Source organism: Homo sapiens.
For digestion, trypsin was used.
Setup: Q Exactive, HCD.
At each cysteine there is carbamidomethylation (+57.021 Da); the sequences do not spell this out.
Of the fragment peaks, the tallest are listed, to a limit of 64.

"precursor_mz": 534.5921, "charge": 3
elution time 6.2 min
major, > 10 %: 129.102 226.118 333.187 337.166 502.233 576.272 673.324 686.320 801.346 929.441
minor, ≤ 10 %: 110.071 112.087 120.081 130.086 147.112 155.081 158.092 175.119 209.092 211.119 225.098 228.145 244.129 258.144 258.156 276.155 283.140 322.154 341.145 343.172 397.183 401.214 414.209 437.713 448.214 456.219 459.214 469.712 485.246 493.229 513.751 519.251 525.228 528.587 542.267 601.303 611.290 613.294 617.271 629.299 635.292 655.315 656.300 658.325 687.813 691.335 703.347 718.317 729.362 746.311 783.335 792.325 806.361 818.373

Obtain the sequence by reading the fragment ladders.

The precursor is at m/z 534.5921, its charge is 3+, and its neutral mass is 1600.754 Da.

y series, C-terminal end first, starting from the mass of water plus a proton (19.018):
y1 175.119: +156.101 = R
y3 333.187: +158.068 = a mass that would fit A + S, or G + T
y4 448.214: +115.027 = D
y5 519.251: +71.037 = A
y6 576.272: +57.021 = G
y7 673.324: +97.052 = P
Last y ion to whole peptide (MH+): 928.44 = a gap (residues unknown)

b fragments, read from the N-terminus, starting with one proton (1.007):
b2 228.145: +227.138 = a mass that would fit A + R, or L/I + N, or Q + V
b3 343.172: +115.027 = D
b4 414.209: +71.037 = A
b5 485.246: +71.037 = A
b6 542.267: +57.021 = G
b7 629.299: +87.032 = S
b8 686.320: +57.021 = G
b9 801.346: +115.026 = D
b10 929.441: +128.095 = K

These singly charged ions give only part of the sequence: {227.138}DAAGSGDKPGAD{158.068}R.

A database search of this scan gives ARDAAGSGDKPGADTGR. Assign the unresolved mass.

227.138 = AR (calculated 227.138)
158.068 = TG (calculated 158.069)
The peptide's calculated mass is 1600.755 Da.

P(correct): 0.99
What each peak is: 112.087 R-NH3 immonium; 155.081 internal PG; 158.092 y1-NH3; 175.119 y1; 211.119 b2-NH3; 226.118 internal PGA; 228.145 b2; 244.129 internal DK; 333.187 y3; 337.166 y7²⁺; 341.145 internal PGAD; 343.172 b3; 397.183 b4-NH3; 401.214 y8²⁺; 414.209 b4; 448.214 y4; 456.219 b10-H2O²⁺; 485.246 b5; 513.751 b11²⁺; 519.251 y5; 528.587 prec-H2O³⁺; 542.267 b6; 576.272 y6; 601.303 a7; 611.290 b7-H2O; 629.299 b7; 635.292 b14²⁺; 655.315 y7-H2O; 656.300 y7-NH3; 658.325 a8; 673.324 y7; 686.320 b8; 687.813 y15²⁺; 783.335 b9-H2O; 801.346 b9; 929.441 b10